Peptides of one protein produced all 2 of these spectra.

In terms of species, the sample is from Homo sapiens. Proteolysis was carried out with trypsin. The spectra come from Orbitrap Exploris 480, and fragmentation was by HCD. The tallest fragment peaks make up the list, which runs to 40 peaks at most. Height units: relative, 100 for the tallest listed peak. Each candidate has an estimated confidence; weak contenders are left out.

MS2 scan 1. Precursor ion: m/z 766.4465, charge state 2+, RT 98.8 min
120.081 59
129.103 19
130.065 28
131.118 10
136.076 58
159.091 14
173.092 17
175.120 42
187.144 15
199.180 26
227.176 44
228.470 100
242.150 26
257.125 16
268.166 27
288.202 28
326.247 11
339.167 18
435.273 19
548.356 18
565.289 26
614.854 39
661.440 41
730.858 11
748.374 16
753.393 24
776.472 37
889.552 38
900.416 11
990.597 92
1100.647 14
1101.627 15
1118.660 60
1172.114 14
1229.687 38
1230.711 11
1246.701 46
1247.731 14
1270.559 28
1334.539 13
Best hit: ATIQQTLDILFLR
P(correct): 0.99
Assigned peaks: imm(F) 120.081, b(2) 173.092, y(1) 175.120, int IL-CO 199.180, int IL 227.176, int IQ 242.150, int QQ 257.125, b(3)-H2O 268.166, y(2) 288.202, y(3) 435.273, y(4) 548.356, y(10)-H2O++ 614.854, y(5) 661.440, y(6) 776.472, y(7) 889.552, y(8) 990.597, y(9)-H2O 1100.647, y(9)-NH3 1101.627, y(9) 1118.660, y(10)-NH3 1229.687, y(10) 1246.701

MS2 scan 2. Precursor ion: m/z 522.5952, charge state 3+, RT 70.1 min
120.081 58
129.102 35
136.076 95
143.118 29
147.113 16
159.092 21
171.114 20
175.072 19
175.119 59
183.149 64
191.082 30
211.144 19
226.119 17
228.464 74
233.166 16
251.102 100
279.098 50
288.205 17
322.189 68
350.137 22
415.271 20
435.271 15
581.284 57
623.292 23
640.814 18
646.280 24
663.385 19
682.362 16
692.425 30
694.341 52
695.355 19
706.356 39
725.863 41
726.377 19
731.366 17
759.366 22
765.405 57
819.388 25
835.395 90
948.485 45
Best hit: DSADRTIIAWDFR
P(correct): 0.99
Assigned peaks: imm(F) 120.081, imm(W) 159.092, a(2) 175.072, y(1) 175.119, y(2) 322.189, y(4) 623.292, b(6) 646.280, y(11)++ 682.362, y(5) 694.341, a(7) 731.366, b(7) 759.366

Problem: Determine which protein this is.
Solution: WD repeat-containing protein 25 (WDR25, Q64LD2).

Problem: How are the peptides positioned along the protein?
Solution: ATIQQTLDILFLR (374-386), DSADRTIIAWDFR (401-413).

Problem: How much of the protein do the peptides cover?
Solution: The protein has 544 residues and they cover 26 of them (5%).